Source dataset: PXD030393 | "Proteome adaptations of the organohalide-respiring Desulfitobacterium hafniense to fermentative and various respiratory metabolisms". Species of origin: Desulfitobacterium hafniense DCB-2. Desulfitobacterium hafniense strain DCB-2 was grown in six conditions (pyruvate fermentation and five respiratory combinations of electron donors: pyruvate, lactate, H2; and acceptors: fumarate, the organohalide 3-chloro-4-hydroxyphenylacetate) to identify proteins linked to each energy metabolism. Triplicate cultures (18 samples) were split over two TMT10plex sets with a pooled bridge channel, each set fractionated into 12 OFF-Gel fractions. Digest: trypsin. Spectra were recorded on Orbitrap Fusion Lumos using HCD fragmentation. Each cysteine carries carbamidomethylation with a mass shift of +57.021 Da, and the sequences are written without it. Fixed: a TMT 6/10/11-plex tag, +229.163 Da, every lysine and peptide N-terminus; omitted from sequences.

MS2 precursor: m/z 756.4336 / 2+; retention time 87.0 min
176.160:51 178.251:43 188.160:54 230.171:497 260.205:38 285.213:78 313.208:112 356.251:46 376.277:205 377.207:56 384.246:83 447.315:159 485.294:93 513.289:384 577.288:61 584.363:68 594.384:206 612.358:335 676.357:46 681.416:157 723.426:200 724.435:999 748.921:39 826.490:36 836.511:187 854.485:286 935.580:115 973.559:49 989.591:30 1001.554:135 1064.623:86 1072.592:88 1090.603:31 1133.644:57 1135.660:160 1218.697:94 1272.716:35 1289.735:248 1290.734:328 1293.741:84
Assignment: M(+15.99)AEVIEFAK
Reliability: confident, 99%
Molecular formula: C63[13C]8H116N12[15N]2O19S | Mass error: +3.7 ppm | Bonds covered: 8 of 8 | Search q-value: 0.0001 | Source protein: Periplasmic solute binding protein (Dhaf_0042, B8FY06) | Residues: 259-267 | Species: Desulfitobacterium hafniense | Neutral mass: 1510.853 Da
Explained peaks:
176.160:51[?] 178.251:43[?] 188.160:54[?] 230.171:497[whole tag] 260.205:38[?] 285.213:78[?] 313.208:112[?] 356.251:46[?] 376.277:205[y1+] 377.207:56[b1+] 384.246:83[b2-CH4SO+] 447.315:159[y2+] 485.294:93[?] 513.289:384[b3-CH4SO+] 577.288:61[b3+] 584.363:68[?] 594.384:206[y3+] 612.358:335[b4-CH4SO+] 676.357:46[b4+] 681.416:157[?] 723.426:200[y4+] 724.435:999[prec-CH4SO++] 748.921:39[?] 826.490:36[?] 836.511:187[y5+] 854.485:286[b6-CH4SO+] 935.580:115[y6+] 973.559:49[?] 989.591:30[?] 1001.554:135[b7-CH4SO+] 1064.623:86[y7+] 1072.592:88[b8-CH4SO+] 1090.603:31[?] 1133.644:57[?] 1135.660:160[y8+] 1218.697:94[?] 1272.716:35[?] 1289.735:248[?] 1290.734:328[?] 1293.741:84[?]